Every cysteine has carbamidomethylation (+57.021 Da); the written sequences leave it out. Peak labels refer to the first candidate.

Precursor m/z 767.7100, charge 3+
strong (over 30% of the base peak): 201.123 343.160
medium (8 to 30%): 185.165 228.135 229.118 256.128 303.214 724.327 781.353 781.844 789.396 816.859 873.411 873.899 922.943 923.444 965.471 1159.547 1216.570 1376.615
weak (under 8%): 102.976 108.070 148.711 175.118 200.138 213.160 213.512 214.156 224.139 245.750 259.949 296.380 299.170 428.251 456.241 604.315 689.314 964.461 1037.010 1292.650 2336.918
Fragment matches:
y2 +RK: 303.214
y4 +WD: 604.315
y6 +GQ: 789.396
y9 +PCI: 1159.547
y10 +G: 1216.570
y11 +C: 1376.615
y12 2+ +A: 724.327
y13 2+ +N: 781.353
y14 2+ +A: 816.859
y15 2+ +L: 873.411
y16 2+ +V: 922.943
b2 +DL: 229.118
b4 +GG: 343.160
b5 +I: 456.241
a2: 201.123
a5: 428.251
int(IV-CO): 185.165
int(IV): 213.160
int(LGG): 228.135
int(LAN): 299.170
y16 2+ M+1: 923.444
ID: DLGGIVLANACGPCIGQWDRK selected as M+1 [70%]; alternatively DLGGIVLAN(+0.98)ACGPCIGQWDRK [15%]
A deamidated peptide is hard to tell from a heavier isotope of the unmodified one.
Source protein: Aconitate hydratase, mitochondrial (ACO2, Q99798)
Location: 438-458
Protein's organism: Homo sapiens
Neutral mass: 2300.108 Da (M+1 peak)

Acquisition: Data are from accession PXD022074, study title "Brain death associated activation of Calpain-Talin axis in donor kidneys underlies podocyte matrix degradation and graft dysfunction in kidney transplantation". The sample derives from Homo sapiens. The sample: run type: fraction series; material: kidney cortex biopsy, pooled; fraction: gel slice 09. The digestion used trypsin. Data were collected on Q Exactive HF.